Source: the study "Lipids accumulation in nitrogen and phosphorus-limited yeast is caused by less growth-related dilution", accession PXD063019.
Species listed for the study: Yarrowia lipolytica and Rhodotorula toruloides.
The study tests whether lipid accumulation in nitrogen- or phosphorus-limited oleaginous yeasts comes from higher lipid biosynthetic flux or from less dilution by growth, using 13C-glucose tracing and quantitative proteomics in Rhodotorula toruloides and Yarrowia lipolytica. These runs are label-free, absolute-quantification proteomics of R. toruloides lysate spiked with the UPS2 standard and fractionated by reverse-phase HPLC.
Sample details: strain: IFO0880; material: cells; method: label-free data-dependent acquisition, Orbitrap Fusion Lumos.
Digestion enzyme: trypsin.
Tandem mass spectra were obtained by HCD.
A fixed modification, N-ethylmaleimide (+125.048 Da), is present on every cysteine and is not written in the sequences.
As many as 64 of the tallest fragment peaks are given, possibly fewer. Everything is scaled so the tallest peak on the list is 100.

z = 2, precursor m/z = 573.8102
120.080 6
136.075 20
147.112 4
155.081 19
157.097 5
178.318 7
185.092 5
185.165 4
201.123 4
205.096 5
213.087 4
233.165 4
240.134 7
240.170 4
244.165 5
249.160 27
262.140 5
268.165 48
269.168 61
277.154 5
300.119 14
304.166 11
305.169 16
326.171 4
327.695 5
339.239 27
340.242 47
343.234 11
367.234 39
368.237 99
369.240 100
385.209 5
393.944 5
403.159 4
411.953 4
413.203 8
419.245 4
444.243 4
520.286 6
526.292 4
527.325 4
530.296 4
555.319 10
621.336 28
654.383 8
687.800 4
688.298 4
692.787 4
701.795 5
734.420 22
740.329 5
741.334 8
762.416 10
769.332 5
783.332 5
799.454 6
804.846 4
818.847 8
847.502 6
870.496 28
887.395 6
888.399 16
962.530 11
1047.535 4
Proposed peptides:
#1 SPDLLTTPFR	90%
PTMs: none
Explained intensity: 14%
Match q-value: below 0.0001
Neutral mass: 1145.606 Da
Cleavage: one end was not made by the enzyme
Labelled peaks: 621.336 [y5+], 734.420 [y6+], 300.119 [b3+], 962.530 [y8+], 413.203 [b4+], 847.502 [y7+], 120.080 [imm. F], 520.286 [y4+], 385.209 [a4+], 185.092 [b2+], 157.097 [a2+], 530.296 [y9++], 526.292 [b5+], 419.245 [y3+]